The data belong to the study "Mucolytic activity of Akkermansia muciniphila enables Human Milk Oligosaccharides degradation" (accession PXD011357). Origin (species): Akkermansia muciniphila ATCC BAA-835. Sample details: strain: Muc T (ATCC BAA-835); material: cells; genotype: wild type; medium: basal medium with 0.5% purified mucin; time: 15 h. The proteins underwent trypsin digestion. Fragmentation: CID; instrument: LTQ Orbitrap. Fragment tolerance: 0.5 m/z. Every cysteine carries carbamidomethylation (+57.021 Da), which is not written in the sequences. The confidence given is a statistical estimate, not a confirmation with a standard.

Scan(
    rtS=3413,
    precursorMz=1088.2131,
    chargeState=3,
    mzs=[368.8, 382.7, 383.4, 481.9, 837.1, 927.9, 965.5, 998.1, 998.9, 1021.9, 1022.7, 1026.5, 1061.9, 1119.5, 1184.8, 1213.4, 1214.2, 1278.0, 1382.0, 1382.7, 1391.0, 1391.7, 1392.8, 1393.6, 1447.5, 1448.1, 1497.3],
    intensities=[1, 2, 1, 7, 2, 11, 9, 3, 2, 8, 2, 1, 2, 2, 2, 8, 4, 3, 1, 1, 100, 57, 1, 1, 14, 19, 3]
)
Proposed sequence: VVAVLPEEGMDADALVEMAAALEQGSEHPVGK 90%
Theoretical neutral mass: 3261.5897 Da; Precursor error: +8.5 ppm; Intensity explained: 65%; Protein match: Heavy metal translocating P-type ATPase (Amuc_0876, B2UQH4); Taxon: Akkermansia muciniphila; Measured neutral mass: 3261.617 Da; Stretches of unproven order: P6-E7, M10-K32
Peak identities:
481.9,b5
837.1,b8
927.9,y27+++
965.5,y28+++
1021.9,y30+++
1184.8,y23++
1213.4,y24++
1278.0,y25++
1391.0,y27++
1448.1,y28++
1497.3,y29++